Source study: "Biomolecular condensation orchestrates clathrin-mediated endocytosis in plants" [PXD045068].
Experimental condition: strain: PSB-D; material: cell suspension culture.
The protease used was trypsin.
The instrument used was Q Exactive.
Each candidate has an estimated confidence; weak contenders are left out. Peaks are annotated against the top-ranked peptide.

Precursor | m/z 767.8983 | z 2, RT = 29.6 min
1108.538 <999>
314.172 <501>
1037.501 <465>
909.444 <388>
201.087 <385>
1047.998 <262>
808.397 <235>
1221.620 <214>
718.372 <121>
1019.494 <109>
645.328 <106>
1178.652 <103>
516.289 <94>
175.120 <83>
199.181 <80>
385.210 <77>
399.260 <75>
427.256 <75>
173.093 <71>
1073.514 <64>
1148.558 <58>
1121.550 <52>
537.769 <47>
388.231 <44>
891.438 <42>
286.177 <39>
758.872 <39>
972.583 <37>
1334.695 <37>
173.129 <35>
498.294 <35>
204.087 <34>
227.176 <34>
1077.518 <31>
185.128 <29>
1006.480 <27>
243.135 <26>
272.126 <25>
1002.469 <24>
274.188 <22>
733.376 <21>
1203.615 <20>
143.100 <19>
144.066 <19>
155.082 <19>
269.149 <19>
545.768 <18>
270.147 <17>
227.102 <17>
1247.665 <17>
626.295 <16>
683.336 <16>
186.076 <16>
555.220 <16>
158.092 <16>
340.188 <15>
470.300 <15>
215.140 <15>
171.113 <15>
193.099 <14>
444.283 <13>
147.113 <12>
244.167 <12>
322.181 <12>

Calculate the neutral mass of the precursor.
Taking the proton mass 1.00728 off the m/z and then multiplying by 2 gives 1533.782 Da.

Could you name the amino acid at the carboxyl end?
Residue: arginine (R).

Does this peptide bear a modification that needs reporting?
No, there is none to report.

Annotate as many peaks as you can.
mz,ion
158.092,y1-NH3
173.093,a2
175.120,y1
185.128,int. IA
199.181,int. LI-CO
201.087,b2
215.140,int. EL-CO
227.176,int. LI
243.135,int. EL
274.188,y2
286.177,a3
314.172,b3
388.231,y3
399.260,a4
427.256,b4
470.300,a5
498.294,b5
516.289,y4
545.768,y9-H2O++
645.328,y5
808.397,y6
891.438,y7-H2O
909.444,y7
1002.469,b9-NH3
1037.501,y8
1108.538,y9
1203.615,y10-H2O
1221.620,y10

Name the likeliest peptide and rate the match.
AELIAQTYEQNVR
Confidence in the match: near certain

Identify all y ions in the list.
y1, y2, y3, y4, y5, y6, y7, y8, y9 and y10.

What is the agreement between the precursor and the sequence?
Calculated m/z: 767.8966; error: +2.2 ppm.

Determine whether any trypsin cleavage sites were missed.
Zero missed sites.